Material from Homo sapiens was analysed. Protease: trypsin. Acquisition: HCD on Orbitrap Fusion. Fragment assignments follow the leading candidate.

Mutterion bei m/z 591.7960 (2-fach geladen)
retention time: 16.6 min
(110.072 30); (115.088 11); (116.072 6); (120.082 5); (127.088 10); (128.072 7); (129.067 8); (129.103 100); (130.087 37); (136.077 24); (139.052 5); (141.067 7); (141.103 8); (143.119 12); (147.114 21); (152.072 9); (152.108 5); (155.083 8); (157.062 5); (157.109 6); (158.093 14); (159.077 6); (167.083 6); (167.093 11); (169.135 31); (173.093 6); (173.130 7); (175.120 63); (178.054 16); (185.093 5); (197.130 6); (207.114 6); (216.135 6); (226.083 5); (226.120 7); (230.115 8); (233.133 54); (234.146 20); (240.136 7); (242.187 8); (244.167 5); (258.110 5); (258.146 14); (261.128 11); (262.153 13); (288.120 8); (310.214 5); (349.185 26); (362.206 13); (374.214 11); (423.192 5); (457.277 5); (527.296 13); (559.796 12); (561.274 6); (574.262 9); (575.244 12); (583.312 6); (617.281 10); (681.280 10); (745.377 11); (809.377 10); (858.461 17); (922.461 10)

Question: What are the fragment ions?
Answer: y1 +K 147.114, y3 +M[+15.9949]E 423.192, y5 +EE 681.280, y6 +K 809.377, y7 +L 922.461, b2 +M[+15.9949]I 261.128, b3 +L 374.214, y1-18 129.103, y1-17 130.087, y2-18 258.146, y5-64 617.281, y6-64 745.377, y7-64 858.461, b2-64 197.130, b3-64 310.214, a2 233.133, parent-64^2 559.796

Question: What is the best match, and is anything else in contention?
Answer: M[+15.9949]ILKEEM[+15.9949]EK
P(correct): 0.99
Runners-up: none

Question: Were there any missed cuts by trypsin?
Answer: Yes, 1: after K4.